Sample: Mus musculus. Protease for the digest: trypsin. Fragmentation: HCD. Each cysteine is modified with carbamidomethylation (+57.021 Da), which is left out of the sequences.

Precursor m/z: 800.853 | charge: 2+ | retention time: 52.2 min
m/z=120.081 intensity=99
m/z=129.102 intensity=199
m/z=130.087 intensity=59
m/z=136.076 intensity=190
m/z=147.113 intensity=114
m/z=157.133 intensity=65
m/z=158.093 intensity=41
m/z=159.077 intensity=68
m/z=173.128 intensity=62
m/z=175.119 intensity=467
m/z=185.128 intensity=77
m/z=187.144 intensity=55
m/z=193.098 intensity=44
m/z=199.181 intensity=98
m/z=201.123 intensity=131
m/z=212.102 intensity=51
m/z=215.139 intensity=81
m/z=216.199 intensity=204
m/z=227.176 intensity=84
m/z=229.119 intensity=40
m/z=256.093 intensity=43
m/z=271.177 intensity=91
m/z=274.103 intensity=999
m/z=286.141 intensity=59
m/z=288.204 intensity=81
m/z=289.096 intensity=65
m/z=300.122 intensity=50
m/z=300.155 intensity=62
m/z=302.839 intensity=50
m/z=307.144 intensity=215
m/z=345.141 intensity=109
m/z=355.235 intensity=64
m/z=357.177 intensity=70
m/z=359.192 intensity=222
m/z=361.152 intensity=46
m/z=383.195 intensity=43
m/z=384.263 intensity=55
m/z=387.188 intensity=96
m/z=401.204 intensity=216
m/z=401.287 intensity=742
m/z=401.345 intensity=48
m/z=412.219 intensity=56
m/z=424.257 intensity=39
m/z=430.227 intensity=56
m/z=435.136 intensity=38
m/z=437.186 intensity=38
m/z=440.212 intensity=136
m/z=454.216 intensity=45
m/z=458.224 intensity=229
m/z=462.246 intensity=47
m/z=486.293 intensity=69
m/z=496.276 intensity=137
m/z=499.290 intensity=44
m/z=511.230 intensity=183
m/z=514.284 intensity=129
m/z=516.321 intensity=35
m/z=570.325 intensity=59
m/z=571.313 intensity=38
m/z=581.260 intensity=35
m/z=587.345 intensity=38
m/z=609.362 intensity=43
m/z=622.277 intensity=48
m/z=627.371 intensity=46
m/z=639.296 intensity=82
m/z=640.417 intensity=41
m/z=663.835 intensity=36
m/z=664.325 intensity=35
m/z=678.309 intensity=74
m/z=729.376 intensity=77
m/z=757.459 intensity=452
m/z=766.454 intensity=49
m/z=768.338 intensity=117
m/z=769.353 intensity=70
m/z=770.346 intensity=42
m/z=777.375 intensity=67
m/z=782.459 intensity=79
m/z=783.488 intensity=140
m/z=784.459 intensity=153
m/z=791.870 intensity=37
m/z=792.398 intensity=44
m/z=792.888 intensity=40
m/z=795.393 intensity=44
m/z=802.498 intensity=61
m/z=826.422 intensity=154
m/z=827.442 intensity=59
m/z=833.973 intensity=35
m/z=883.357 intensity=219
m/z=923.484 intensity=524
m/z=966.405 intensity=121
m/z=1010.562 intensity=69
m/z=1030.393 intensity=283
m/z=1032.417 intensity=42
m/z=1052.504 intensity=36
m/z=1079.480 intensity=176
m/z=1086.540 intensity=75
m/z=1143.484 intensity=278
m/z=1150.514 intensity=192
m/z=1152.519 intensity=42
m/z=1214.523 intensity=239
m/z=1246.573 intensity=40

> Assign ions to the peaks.
147.113 = y1+ | 307.144 = y2+ | 454.216 = y3+ | 511.230 = y4+ | 639.296 = y5+ | 768.338 = y6+ | 883.357 = y7+ | 1030.393 = y8+ | 1143.484 = y9+ | 1214.523 = y10+ | 159.077 = b2+ | 274.103 = b3+ | 387.188 = b4+ | 458.224 = b5+ | 571.313 = b6+ | 129.102 = y1-H2O+ | 130.087 = y1-NH3+ | 437.186 = y3-NH3+ | 622.277 = y5-NH3+ | 966.405 = y8-CH4SO+ | 1079.480 = y9-CH4SO+ | 1150.514 = y10-CH4SO+ | 256.093 = b3-H2O+ | 440.212 = b5-H2O+ | 359.192 = a4+ | 430.227 = a5+ | 286.141 = internal-GDI | 300.155 = internal-DIA | 357.177 = internal-GDIA | 120.081 = imm. F

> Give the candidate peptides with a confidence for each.
TGDIALM[+15.9949]DEQGFCK [confident, 99%]

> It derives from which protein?
Medium-chain acyl-CoA ligase ACSF2, mitochondrial (Acsf2, Q8VCW8), residues 491 to 504.

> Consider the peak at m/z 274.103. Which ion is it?
The ion at m/z 274.103 is b3+, corresponding to the first 3 residues (TGD), charge 1+.

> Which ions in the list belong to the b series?
b2, b3, b4, b5 and b6.